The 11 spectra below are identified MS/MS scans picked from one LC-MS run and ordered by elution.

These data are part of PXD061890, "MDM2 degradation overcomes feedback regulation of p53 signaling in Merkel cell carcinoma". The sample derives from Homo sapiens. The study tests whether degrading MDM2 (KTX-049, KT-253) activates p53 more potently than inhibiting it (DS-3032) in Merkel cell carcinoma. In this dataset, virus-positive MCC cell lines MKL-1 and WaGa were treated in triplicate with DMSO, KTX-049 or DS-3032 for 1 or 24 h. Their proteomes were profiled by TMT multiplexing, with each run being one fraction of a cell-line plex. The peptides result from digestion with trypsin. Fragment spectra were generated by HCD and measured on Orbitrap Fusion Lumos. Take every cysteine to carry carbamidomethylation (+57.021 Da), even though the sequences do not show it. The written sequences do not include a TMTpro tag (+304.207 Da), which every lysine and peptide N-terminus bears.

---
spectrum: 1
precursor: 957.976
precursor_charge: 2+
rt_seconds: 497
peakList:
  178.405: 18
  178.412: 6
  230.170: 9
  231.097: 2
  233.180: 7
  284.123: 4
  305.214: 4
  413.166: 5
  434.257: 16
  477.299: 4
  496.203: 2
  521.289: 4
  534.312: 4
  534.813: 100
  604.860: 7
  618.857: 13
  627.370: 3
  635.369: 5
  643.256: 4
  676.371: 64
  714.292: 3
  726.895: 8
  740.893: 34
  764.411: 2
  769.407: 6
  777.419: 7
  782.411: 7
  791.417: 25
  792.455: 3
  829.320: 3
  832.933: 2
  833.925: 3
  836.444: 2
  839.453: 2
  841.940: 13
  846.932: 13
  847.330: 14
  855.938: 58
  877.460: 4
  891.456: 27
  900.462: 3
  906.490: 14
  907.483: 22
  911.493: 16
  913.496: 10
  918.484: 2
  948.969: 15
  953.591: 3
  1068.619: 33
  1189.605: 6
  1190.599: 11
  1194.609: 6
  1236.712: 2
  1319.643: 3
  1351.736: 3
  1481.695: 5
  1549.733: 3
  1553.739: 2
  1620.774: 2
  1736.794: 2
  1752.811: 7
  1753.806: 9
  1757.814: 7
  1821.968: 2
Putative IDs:
#1 ESKDPADETEAD (0.99)
Modified residues: only the fixed ones; Intensity explained: 51%; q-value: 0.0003; Protein: Stathmin (STMN1, P16949); Neutral mass: 1913.937 Da
Labelled peaks: b7^2+ (676.371) | b10^2+ (855.938) | b8^2+ (740.893) | b4 (1068.619) | b11^2+ (891.456) | b9^2+ (791.417) | b1 (434.257) | prec-H2O^2+ (948.969) | y8 (847.330) | b6^2+ (618.857) | b10-H2O^2+ (846.932) | b9-H2O^2+ (782.411) | y11 (1481.695) | int(PADE) (413.166) | int(SKD) (635.369) | int(PADETE) (643.256) | tag ion (305.214) | b2 (521.289) | int(DPA) (284.123) | y8-H2O (829.320) | b3 (953.591) | b7 (1351.736) | int(ET) (231.097) | b6 (1236.712)

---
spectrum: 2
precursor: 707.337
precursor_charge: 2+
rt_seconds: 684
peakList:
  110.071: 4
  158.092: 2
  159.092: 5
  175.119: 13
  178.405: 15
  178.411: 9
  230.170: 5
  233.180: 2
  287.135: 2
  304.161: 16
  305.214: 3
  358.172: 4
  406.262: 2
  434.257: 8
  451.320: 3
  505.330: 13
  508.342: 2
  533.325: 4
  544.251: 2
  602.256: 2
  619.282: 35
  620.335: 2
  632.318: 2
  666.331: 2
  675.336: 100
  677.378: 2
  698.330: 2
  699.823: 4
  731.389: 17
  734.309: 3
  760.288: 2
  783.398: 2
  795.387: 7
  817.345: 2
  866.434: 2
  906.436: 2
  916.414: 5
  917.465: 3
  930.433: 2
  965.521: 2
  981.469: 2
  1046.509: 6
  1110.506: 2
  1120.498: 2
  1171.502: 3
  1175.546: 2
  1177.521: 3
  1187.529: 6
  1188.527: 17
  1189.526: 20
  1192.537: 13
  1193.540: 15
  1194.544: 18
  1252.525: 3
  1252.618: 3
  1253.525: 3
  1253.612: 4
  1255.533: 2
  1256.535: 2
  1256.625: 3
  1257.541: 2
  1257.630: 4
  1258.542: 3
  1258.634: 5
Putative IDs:
#1 EVM(+15.99)DWEER (0.99)
Modified residues: oxidation on M3; Intensity explained: 56%; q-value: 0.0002; Protein: Mitogen-activated protein kinase 9 (MAPK9, P45984); Neutral mass: 1412.659 Da
Labelled peaks: prec-CH4SO^2+ (675.336) | y4 (619.282) | b4-CH4SO (731.389) | y2 (304.161) | y1 (175.119) | a2 (505.330) | b1 (434.257) | b4 (795.387) | b6-CH4SO (1046.509) | y7-CH4SO (916.414) | Imm-W (159.092) | b2 (533.325) | y5 (734.309) | b5-CH4SO (917.465) | tag ion (305.214) | b7-CH4SO (1175.546) | b5 (981.469) | a1 (406.262) | y1-NH3 (158.092) | b6 (1110.506) | y4-NH3 (602.256) | y6-CH4SO (817.345) | prec-H2O^2+ (698.330) | y2-NH3 (287.135)

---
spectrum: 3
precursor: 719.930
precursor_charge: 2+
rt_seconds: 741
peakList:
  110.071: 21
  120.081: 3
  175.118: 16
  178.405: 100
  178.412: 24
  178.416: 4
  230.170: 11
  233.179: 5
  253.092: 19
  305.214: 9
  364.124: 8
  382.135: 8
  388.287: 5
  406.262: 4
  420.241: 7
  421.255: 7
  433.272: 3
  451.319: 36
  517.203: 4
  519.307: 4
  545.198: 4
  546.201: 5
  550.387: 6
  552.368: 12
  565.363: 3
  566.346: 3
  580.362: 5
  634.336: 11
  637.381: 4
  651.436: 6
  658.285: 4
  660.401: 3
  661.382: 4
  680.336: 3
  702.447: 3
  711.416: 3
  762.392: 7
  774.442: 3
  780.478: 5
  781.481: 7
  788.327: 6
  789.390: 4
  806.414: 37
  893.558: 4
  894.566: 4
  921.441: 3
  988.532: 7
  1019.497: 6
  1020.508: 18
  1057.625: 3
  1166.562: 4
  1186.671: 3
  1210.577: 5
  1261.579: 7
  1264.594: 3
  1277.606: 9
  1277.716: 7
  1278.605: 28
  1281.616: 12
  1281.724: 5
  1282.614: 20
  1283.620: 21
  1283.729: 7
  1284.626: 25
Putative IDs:
#1 QNLNVDK (0.90)
Modified residues: only the fixed ones; Intensity explained: 10%; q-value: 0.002; Protein: Hyaluronan mediated motility receptor (HMMR, O75330); Neutral mass: 1437.845 Da
Labelled peaks: y1 (451.319) | tag ion (305.214) | b6 (988.532) | b3 (660.401) | b1 (433.272) | y2 (566.346) | b4 (774.442) | prec-NH3^2+ (711.416)

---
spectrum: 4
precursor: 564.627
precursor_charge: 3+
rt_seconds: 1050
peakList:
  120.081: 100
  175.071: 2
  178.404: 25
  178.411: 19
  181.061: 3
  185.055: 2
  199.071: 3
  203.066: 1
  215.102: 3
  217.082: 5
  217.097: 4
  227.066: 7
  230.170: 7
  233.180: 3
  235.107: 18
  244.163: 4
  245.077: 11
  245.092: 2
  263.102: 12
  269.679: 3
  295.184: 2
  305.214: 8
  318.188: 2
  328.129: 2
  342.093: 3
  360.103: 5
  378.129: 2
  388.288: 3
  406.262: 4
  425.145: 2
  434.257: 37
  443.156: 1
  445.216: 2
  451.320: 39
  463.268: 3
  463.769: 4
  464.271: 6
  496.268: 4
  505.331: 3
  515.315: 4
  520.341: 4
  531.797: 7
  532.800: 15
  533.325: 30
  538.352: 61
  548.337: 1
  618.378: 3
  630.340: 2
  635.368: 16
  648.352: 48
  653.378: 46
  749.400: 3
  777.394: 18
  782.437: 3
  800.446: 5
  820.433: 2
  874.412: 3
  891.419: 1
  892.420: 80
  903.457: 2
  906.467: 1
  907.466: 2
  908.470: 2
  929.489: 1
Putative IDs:
#1 EVDEDFDSK (0.99)
Modified residues: only the fixed ones; Intensity explained: 81%; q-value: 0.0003; Protein: EF-hand domain-containing protein D2 (EFHD2, Q96C19); Neutral mass: 1690.859 Da
Labelled peaks: Imm-F (120.081) | b5 (892.420) | y2 (538.352) | b3 (648.352) | y3 (653.378) | y1 (451.320) | b1 (434.257) | b2 (533.325) | b4 (777.394) | int(DF-CO) (235.107) | y3-H2O (635.368) | int(DF) (263.102) | int(DE) (245.077) | tag ion (305.214) | int(DE-H2O) (227.066) | int(DE-CO) (217.082) | y4 (800.446) | int(DED) (360.103) | a1 (406.262) | y2-H2O (520.341) | b2-H2O (515.315) | b5-H2O (874.412) | a4 (749.400) | a2 (505.331) | int(DED-H2O) (342.093) | y2^2+ (269.679) | int(VD) (215.102) | y4-H2O (782.437) | y3-H2O^2+ (318.188) | int(DFD) (378.129) | int(DS-H2O) (185.055) | b3-H2O (630.340) | int(DS-CO) (175.071) | int(DS) (203.066)

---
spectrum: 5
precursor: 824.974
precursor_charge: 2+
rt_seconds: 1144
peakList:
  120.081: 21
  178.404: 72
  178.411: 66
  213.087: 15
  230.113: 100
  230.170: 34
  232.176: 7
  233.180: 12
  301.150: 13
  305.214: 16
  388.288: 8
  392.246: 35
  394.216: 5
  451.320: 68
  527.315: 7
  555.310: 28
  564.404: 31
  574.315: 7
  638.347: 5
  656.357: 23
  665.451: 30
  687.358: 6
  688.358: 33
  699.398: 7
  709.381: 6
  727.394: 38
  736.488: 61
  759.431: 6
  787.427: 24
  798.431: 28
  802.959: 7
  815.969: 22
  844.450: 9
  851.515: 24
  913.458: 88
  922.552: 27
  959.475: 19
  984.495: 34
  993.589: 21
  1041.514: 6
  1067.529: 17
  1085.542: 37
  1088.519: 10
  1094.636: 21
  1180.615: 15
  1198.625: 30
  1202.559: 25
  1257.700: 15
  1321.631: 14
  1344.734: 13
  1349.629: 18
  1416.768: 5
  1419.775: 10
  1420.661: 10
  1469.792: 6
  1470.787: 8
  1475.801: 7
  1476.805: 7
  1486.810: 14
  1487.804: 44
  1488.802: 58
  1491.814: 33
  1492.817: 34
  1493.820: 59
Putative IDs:
#1 SYTAADATLK (0.99)
Modified residues: only the fixed ones; Intensity explained: 46%; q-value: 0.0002; Protein: Ubiquitin-like modifier-activating enzyme 6 (UBA6, A0AVT1); Neutral mass: 1647.933 Da
Labelled peaks: b6 (913.458) | y1 (451.320) | y4 (736.488) | b4 (727.394) | b8 (1085.542) | b1 (392.246) | b7 (984.495) | y2 (564.404) | b9 (1198.625) | y3 (665.451) | b5 (798.431) | b2 (555.310) | y6 (922.552) | y5 (851.515) | b3 (656.357) | prec-H2O^2+ (815.969) | y8 (1094.636) | y7 (993.589) | b8-H2O (1067.529) | tag ion (305.214) | b9-H2O (1180.615) | y9 (1257.700) | a2 (527.315) | a4 (699.398) | b4-H2O (709.381) | b3-H2O (638.347)

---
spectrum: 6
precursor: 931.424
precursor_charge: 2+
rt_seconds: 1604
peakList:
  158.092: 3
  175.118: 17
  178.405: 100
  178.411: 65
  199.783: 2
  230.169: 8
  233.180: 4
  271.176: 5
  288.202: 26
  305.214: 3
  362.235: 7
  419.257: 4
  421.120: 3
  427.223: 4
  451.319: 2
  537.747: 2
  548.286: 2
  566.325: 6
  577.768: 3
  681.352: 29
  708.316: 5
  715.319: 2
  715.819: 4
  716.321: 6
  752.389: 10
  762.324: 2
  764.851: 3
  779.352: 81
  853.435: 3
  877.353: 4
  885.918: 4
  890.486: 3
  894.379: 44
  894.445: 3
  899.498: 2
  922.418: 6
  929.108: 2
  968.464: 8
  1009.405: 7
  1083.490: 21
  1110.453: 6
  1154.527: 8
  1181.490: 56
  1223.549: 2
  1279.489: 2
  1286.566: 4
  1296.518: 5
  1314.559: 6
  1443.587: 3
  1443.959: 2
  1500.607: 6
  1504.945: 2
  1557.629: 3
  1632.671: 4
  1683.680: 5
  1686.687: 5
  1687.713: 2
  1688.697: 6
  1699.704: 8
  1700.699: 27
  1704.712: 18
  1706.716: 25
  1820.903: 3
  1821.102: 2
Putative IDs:
#1 GGFDATDDACMELR (0.99)
Modified residues: only the fixed ones; Intensity explained: 55%; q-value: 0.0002; Protein: Bromodomain adjacent to zinc finger domain protein 1A (BAZ1A, Q9NRL2); Neutral mass: 1860.833 Da
Labelled peaks: y6 (779.352) | y10 (1181.490) | y7 (894.379) | b4 (681.352) | y2 (288.202) | b8 (1083.490) | y1 (175.118) | b5 (752.389) | b7 (968.464) | b9 (1154.527) | b1 (362.235) | y8 (1009.405) | y9 (1110.453) | prec-H2O^2+ (922.418) | y13 (1500.607) | b10 (1314.559) | b3 (566.325) | y11 (1296.518) | y5 (708.316) | y2-NH3 (271.176) | b2 (419.257) | y7-NH3 (877.353) | a10 (1286.566) | int(CME) (421.120) | y1-NH3 (158.092) | b6 (853.435) | tag ion (305.214) | y12 (1443.587) | b13 (1687.713) | y4 (548.286) | y6-NH3 (762.324) | y11-NH3 (1279.489)

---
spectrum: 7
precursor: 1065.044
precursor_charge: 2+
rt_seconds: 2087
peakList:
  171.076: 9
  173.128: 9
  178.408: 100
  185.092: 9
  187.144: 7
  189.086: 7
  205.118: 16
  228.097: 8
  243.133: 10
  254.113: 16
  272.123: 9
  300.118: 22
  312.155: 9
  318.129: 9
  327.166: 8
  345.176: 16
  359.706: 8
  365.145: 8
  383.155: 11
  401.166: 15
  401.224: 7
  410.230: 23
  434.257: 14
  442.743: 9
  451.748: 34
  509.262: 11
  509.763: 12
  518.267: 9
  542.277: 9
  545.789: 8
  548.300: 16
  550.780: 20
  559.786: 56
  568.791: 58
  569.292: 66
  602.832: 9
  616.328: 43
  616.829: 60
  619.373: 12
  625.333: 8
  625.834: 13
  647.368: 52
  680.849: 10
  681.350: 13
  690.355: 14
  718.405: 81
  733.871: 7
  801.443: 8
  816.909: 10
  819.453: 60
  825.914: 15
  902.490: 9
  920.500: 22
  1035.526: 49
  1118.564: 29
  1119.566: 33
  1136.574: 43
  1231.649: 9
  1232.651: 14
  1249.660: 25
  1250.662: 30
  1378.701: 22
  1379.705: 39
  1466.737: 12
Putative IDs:
#1 ENVATTDTLESTTVGTSV (0.99)
Modified residues: only the fixed ones; Intensity explained: 41%; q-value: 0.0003; Protein: Lysine--tRNA ligase (KARS1, Q15046); Neutral mass: 2128.073 Da
Labelled peaks: b4 (718.405) | b5 (819.453) | b3 (647.368) | b7 (1035.526) | b8 (1136.574) | b8-H2O isotope (1119.566) | b9 isotope (1250.662) | b8-H2O (1118.564) | b9 (1249.660) | b10 (1378.701) | b6 (920.500) | int(TTD-H2O) (300.118) | b2 (548.300) | y2 (205.118) | y4-H2O (345.176) | b1 (434.257) | a3 (619.373) | b6-H2O (902.490) | b9-H2O (1231.649) | int(TTD) (318.129) | b5-H2O (801.443)

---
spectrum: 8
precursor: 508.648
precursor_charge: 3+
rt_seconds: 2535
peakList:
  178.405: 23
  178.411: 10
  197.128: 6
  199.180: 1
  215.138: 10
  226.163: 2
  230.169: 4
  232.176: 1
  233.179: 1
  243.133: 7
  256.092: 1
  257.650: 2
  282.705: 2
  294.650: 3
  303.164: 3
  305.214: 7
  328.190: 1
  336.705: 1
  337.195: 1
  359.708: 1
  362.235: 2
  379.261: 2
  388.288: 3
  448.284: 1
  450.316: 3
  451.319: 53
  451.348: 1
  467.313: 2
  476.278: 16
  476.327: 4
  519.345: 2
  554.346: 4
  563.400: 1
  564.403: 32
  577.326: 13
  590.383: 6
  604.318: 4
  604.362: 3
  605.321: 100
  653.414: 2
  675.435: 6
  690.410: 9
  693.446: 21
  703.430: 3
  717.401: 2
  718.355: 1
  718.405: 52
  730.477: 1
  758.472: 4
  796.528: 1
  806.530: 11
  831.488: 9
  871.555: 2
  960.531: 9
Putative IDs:
#1 GNEILELK (0.99)
Modified residues: only the fixed ones; Intensity explained: 77%; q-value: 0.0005; Protein: Nucleoprotein TPR (TPR, P12270); Neutral mass: 1522.922 Da
Labelled peaks: b3 (605.321) | y1 (451.319) | b4 (718.405) | y2 (564.403) | y3 (693.446) | b2 (476.278) | a3 (577.326) | y4 (806.530) | int(EI-CO) (215.138) | a4 (690.410) | b5 (831.488) | b6 (960.531) | tag ion (305.214) | int(EI) (243.133) | y3-H2O (675.435) | b1 (362.235) | y2^2+ (282.705) | y1^2+ (226.163) | a2 (448.284)

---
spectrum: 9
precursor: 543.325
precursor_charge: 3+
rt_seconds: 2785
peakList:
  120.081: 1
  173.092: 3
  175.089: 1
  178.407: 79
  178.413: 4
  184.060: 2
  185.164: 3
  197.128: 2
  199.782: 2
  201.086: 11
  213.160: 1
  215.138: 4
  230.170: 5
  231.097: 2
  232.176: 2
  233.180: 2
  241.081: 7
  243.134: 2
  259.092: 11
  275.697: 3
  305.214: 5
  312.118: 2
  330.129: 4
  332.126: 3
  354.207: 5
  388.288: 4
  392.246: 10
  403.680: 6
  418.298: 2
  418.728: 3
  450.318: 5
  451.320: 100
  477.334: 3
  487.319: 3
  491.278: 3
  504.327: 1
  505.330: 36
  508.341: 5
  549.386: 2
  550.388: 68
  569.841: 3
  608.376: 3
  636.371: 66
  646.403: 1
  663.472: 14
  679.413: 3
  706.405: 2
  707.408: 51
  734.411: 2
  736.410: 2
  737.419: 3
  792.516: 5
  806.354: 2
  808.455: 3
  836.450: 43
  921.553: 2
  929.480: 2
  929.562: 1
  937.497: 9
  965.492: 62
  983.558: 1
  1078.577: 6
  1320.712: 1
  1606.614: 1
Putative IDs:
#1 SIMAEELVK (0.99)
Modified residues: only the fixed ones; Intensity explained: 78%; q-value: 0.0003; Protein: TATA element modulatory factor (TMF1, P82094); Neutral mass: 1626.953 Da
Labelled peaks: y1 (451.320) | y2 (550.388) | b3 (636.371) | b6 (965.492) | b4 (707.408) | b5 (836.450) | b2 (505.330) | y3 (663.472) | int(AE) (201.086) | int(EE) (259.092) | b1 (392.246) | a6 (937.497) | int(EE-H2O) (241.081) | b7 (1078.577) | tag ion (305.214) | y4 (792.516) | int(EL-CO) (215.138) | int(AEE) (330.129) | a2 (477.334) | a4 (679.413) | int(AE-CO) (173.092) | b2-H2O (487.319) | int(LV-CO) (185.164) | a5 (808.455) | y2^2+ (275.697) | int(MAE) (332.126) | a3 (608.376) | int(AEE-H2O) (312.118) | int(EE-CO) (231.097) | y5 (921.553) | int(EL) (243.134) | int(LV) (213.160)

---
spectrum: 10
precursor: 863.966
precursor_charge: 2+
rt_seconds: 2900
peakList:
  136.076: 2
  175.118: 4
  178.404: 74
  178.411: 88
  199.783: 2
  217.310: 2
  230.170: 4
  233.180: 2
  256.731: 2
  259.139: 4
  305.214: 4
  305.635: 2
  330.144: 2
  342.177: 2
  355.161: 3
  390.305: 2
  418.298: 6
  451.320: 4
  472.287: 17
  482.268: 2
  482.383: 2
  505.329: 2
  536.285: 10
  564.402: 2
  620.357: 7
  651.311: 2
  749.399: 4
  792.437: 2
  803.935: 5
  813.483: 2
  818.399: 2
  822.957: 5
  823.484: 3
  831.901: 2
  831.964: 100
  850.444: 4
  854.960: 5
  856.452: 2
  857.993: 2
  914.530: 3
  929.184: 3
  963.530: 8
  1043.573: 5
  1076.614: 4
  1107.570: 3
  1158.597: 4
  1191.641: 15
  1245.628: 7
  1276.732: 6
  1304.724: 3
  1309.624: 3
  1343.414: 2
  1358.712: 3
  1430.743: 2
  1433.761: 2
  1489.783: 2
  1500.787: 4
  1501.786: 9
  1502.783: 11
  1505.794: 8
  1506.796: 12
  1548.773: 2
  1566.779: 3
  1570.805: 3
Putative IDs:
#1 LSDETLIDIM(+15.99)TR (0.99)
Modified residues: oxidation on M10; Intensity explained: 46%; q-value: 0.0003; Protein: Hexokinase-1 (HK1, P19367); Neutral mass: 1725.917 Da
Labelled peaks: prec-CH4SO^2+ (831.964) | y4-CH4SO (472.287) | b8 (1191.641) | y4 (536.285) | b6 (963.530) | b3 (620.357) | y11-CH4SO (1245.628) | b1 (418.298) | a9 (1276.732) | y9-CH4SO (1043.573) | prec-H2O^2+ (854.960) | y1 (175.118) | b7 (1076.614) | y10-CH4SO (1158.597) | tag ion (305.214) | b4 (749.399) | b5 (850.444) | y2-NH3 (259.139) | y9 (1107.570) | y8-CH4SO (914.530) | y11 (1309.624) | b9 (1304.724) | a1 (390.305) | b10-H2O (1433.761) | y5 (651.311) | b2 (505.329) | y7-CH4SO (813.483)

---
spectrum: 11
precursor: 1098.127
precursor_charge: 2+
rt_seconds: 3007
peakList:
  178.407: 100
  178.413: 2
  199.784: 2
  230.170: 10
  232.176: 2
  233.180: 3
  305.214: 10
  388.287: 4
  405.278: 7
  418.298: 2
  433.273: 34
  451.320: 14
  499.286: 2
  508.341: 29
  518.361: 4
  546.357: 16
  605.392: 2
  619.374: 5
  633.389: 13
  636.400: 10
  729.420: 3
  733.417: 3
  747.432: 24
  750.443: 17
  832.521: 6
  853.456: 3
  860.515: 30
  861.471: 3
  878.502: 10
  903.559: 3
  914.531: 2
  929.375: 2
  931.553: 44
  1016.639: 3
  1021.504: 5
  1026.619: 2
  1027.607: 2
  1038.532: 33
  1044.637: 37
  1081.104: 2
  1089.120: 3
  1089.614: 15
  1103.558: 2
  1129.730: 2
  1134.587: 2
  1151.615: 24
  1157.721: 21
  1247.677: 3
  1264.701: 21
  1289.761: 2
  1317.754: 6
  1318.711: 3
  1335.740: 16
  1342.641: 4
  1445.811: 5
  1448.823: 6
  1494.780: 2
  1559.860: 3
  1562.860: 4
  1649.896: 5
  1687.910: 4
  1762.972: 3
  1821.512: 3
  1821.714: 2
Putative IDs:
#1 QLSNLALLCQNQGK (0.99)
Modified residues: only the fixed ones; Intensity explained: 78%; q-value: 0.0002; Protein: Kinesin light chain 2 (KLC2, Q9H0B6); Neutral mass: 2194.239 Da
Labelled peaks: b6 (931.553) | b7 (1044.637) | b1 (433.273) | y6 (1038.532) | b5 (860.515) | y2 (508.341) | b4 (747.432) | y7 (1151.615) | b8 (1157.721) | y8 (1264.701) | y4 (750.443) | y9 (1335.740) | b2 (546.357) | prec-NH3^2+ (1089.614) | y1 (451.320) | b3 (633.389) | y3 (636.400) | tag ion (305.214) | y5 (878.502) | a1 (405.278) | b9 (1317.754) | a5 (832.521) | y10 (1448.823) | y12 (1649.896) | y3-NH3 (619.374) | b10 (1445.811) | y6-NH3 (1021.504) | a2 (518.361) | y11 (1562.860) | b12 (1687.910) | prec-H2O^2+ (1089.120) | a7 (1016.639) | y4-NH3 (733.417) | y13 (1762.972) | y8-NH3 (1247.677) | y5-NH3 (861.471) | b4-H2O (729.420) | b11 (1559.860) | a6 (903.559) | y9-NH3 (1318.711) | y7-NH3 (1134.587) | a9 (1289.761) | a3 (605.392) | b6-NH3 (914.531) | b7-NH3 (1027.607) | b7-H2O (1026.619) | a8 (1129.730)